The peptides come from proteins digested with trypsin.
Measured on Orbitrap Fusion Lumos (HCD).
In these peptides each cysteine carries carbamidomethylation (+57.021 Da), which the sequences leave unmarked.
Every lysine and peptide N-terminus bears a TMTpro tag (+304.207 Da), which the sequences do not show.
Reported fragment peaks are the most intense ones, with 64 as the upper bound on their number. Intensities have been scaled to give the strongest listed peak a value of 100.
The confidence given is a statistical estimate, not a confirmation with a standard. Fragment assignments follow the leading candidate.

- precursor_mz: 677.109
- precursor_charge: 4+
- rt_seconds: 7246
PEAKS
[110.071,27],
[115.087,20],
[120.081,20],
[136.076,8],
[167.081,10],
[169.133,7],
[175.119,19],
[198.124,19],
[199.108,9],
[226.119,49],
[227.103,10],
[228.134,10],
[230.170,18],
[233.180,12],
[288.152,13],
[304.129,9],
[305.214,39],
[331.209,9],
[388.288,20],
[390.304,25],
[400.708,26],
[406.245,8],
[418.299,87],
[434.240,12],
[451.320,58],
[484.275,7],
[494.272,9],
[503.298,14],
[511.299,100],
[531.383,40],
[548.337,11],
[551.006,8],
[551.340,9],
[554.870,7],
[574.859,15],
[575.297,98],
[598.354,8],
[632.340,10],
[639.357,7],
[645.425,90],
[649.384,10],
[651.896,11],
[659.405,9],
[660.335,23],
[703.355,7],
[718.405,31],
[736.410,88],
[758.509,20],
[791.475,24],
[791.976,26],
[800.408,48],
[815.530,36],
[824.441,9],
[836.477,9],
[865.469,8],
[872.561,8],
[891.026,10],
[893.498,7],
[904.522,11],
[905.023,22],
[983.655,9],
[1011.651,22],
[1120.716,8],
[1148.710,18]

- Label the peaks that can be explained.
  110.071 → imm H
175.119 → y1+
198.124 → internal PQ-CO
199.108 → internal PE-CO
226.119 → internal PQ
227.103 → internal PE
228.134 → internal IN
288.152 → y5++
305.214 → tag ion
331.209 → y3+
390.304 → a1+
400.708 → y7++
418.299 → b1+
511.299 → y5-CH4SO+
531.383 → b2+
574.859 → b8++
575.297 → y5+
639.357 → y6-CH4SO+
645.425 → b3+
651.896 → b10++
703.355 → y6+
736.410 → y7-CH4SO+
758.509 → b4+
791.475 → b13-H3PO4++
791.976 → b13-H3PO4++ 13C
800.408 → y7+
815.530 → b5+
904.522 → b15-H3PO4++
905.023 → b15-H3PO4++ 13C
983.655 → a7+
1011.651 → b7+
1120.716 → a8+
1148.710 → b8+

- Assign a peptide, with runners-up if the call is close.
  IINLGPVHPGPLS(ph)PEPQPM(ox)GVR (0.99)